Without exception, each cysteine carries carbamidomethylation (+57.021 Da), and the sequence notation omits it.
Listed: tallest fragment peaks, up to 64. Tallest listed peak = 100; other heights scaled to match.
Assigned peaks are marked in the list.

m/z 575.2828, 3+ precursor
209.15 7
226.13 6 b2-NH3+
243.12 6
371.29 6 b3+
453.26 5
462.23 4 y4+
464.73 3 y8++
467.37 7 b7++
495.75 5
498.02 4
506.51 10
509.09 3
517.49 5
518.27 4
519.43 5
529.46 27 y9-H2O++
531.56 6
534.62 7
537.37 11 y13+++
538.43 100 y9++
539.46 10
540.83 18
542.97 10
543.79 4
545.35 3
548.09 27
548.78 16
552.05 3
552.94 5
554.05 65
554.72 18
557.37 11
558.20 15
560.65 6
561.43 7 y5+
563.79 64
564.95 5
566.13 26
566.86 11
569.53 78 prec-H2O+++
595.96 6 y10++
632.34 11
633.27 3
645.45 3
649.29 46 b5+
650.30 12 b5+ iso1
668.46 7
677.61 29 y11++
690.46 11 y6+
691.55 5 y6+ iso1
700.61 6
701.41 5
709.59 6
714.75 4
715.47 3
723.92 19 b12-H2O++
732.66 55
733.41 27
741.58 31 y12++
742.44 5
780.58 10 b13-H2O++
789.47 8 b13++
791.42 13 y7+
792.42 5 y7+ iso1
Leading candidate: NKQYDM[+15.9949]HTEVTTLK - 0.99
Modified residues: oxidation on M6; Calculated mass: 1722.8247 Da; Mass error: +1.1 ppm; Explained intensity: 46%; Backbone bonds with an ion: 11 of 13; Observed mass: 1722.827 Da

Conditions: Conditions of this sample: run type: standard; material: synthetic tryptic peptide pool. Instrument = Orbitrap Fusion ETD; fragmentation = CID. MS2 resolution: low (0.5 m/z tolerance). Origin: chemical peptide synthesis.